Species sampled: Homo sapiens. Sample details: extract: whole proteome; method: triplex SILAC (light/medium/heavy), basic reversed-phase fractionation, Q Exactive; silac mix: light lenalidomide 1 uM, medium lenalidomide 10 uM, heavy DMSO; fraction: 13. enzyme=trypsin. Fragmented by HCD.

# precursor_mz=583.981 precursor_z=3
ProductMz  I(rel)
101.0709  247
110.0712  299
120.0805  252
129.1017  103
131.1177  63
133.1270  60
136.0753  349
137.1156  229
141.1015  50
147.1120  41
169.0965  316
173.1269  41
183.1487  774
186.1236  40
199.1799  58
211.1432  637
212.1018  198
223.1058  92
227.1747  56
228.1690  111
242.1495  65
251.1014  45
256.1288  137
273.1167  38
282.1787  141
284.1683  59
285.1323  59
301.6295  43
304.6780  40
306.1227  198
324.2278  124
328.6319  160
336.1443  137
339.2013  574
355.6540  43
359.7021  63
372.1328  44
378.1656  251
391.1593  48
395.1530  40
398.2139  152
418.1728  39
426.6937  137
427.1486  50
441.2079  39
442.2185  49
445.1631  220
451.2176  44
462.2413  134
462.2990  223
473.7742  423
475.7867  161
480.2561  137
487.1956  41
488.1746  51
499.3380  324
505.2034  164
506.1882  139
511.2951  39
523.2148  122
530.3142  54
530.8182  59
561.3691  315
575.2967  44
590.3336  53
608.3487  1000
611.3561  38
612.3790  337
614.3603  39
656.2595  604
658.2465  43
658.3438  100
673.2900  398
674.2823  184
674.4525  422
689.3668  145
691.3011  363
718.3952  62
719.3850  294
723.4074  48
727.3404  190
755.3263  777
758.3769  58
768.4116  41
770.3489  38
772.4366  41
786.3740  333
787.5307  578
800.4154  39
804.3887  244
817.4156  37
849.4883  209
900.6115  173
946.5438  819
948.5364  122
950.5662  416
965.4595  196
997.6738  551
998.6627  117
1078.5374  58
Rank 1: QGSYSPALPLQPLGGHK
Confidence in the match: confident
Molecular formula: C79H124N22O23
Calculated monoisotopic mass: 1748.9210 Da
Protein: Uncharacterized protein C15orf39 (C15orf39, Q6ZRI6)
Position in protein: 295-311
Taxon: Homo sapiens
Interpreted peaks: y6+ (608.3487), y9+ (946.5438), int(PLQ) (339.2013), y9++ (473.7742), b7-H2O+ (673.2900), b7+ (691.3011), immonium Y (136.0753), b8-H2O+ (786.3740), immonium H (110.0712), y7-NH3+ (719.3850), a1+ (101.0709), b8+ (804.3887), y8+ (849.4883), b7-NH3+ (674.2823), b5-H2O+ (505.2034), y4+ (398.2139), int(PAL) (282.1787), b5-NH3+ (506.1882), int(SPA) (256.1288), int(PLGGH) (462.2413), int(LPL) (324.2278), b5+ (523.2148), y1-H2O+ (129.1017), y10++ iso1 (530.8182), y2+ (284.1683), y10++ (530.3142), y1+ (147.1120), int(GSYS) (395.1530), y6++ (304.6780), b4-H2O+ (418.1728), y5+ (511.2951), y12++ (614.3603), b3+ (273.1167)